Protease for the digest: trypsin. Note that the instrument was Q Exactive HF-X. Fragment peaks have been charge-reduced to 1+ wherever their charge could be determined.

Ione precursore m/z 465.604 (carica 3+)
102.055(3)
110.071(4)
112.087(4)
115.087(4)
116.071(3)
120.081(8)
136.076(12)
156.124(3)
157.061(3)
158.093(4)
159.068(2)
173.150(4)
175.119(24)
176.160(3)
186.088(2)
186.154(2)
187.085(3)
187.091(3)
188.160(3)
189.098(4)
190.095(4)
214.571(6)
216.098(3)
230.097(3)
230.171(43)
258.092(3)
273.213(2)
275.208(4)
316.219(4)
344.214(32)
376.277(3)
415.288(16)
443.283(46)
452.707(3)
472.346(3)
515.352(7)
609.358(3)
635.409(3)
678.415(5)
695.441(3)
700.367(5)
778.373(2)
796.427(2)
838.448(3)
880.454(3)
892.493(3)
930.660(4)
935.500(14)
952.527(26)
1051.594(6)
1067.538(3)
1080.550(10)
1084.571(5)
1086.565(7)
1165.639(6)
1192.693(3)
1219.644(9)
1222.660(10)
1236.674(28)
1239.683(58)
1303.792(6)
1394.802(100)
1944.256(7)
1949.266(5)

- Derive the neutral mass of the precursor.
  1393.790 Da = 3 × (m/z − 1.00728).

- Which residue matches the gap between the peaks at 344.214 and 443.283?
  The gap equals 99.069 and corresponds to valine (V), which has a residue mass of 99.068.

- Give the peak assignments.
  175.119 y_1 +R, 695.441 y_3 +YK[TMT6plex], 952.527 y_5 +PC[Carbamidomethyl], 1051.594 y_6 +V, 344.214 b_1 +[TMT6plex]-N, 443.283 b_2 +V, 700.367 b_4 +PC[Carbamidomethyl], 158.093 y_1-NH3, 515.352 y_2-NH3, 678.415 y_3-NH3, 838.448 y_4-NH3, 935.500 y_5-NH3, 316.219 a_1, 415.288 a_2, 1394.802 prec, 112.087 immonium R-NH3, 136.076 immonium Y, 230.171 cleaved tag

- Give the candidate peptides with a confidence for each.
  {"[TMT6plex]-NVPC[Carbamidomethyl]YK[TMT6plex]R": "fairly high"}

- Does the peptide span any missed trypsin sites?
  Missed sites: 1, after K6.

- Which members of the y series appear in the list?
  y1, y3, y5 and y6.

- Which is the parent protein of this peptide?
  Ubiquitin-like-conjugating enzyme ATG3 (ATG3, Q9NT62), residues 78 to 84.

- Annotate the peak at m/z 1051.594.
  The peak at m/z 1051.594 comes from y_6, that is, the last 6 residues (VPCYKR), charge 1+.